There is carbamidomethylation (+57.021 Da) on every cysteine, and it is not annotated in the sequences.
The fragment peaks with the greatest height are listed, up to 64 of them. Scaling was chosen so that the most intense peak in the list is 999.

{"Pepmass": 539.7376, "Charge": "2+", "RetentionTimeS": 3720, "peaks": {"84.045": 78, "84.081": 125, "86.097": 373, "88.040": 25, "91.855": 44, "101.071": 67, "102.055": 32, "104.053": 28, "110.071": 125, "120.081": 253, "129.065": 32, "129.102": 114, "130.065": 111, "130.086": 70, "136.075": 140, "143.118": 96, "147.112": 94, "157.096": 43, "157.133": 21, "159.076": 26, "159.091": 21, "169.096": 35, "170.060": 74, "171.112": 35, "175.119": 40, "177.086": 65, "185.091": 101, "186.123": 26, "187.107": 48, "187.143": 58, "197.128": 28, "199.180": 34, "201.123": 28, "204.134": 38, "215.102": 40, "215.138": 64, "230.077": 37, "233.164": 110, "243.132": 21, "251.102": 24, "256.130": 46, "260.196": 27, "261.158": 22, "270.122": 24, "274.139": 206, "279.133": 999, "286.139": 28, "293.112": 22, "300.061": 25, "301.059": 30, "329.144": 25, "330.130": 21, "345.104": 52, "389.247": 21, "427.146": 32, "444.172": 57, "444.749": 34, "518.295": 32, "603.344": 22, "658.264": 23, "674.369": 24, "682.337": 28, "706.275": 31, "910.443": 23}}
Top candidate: VDDNVDFPSA
Confidence in the match: high
Mods: none | Formula: C46H67N11O19 | Calculated monoisotopic mass: 1077.4615 Da | Mass error: -0.8 ppm | Intensity explained: 18% | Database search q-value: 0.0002 | Order not shown by the fragments: V1-D2, V5-D6, S9-A10
Peak identities:
88.040: imm. D
120.081: imm. F
159.076: y2-18
177.086: y2
187.107: a2
215.102: b2
256.130: y3-18
274.139: y3
330.130: b3
427.146: b4-17
444.172: b4
658.264: b6

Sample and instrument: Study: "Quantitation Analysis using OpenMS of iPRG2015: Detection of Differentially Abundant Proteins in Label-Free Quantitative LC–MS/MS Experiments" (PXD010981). Sample from Saccharomyces cerevisiae. Yeast tryptic digest (200 ng) spiked with six protein digests; reduced, iodoacetamide-alkylated, trypsin digested; 110 min C18 nanoLC gradient on Easy-nLC 1000; Q Exactive DDA top-10 HCD, profile mode. The sample: strain: S288c (ATCC 204508); material: tryptic digest of whole cells with spiked-in protein digests; spike-in mixture: sample 1. The sample was digested using trypsin. Data were collected with HCD fragmentation on Q Exactive.